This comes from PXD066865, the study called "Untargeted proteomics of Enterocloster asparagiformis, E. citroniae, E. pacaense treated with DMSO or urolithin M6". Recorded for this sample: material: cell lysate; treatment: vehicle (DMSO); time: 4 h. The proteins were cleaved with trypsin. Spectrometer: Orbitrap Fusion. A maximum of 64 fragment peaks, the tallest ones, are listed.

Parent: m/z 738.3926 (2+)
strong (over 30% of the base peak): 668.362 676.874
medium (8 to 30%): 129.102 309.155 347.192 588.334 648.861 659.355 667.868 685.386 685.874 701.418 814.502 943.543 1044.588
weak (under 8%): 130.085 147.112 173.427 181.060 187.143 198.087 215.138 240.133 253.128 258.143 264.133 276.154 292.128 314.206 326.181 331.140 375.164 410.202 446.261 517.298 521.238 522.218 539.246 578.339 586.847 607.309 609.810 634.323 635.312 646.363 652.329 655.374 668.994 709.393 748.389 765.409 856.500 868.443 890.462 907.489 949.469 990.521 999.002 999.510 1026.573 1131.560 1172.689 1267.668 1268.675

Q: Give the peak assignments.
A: y1 +K (147.11), y2 +E (276.15), y3 +A (347.19), y4 +V (446.26), y5 +A (517.30), y6 +A (588.33), y7 +I (701.42), y8 +L (814.50), y9 +E (943.54), y10 +T (1044.59), y11 +K (1172.69), y11²⁺ (586.85), y1-H2O (129.10), y1-NH3 (130.09), y2-H2O (258.14), y10-H2O (1026.57)

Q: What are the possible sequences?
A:
* (ac)-M(ox)NKTELIAAVAEK [99%]

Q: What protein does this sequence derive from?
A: DNA-binding protein HU-beta (ABID13_002182, A0A3E2V3P2, Enterocloster citroniae), residues 1 to 13; the same sequence is also encoded elsewhere (other genes: 2).

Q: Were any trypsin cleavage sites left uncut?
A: 1 missed, following K3.

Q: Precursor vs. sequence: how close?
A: Calculated m/z: 738.3923; error: +0.3 ppm.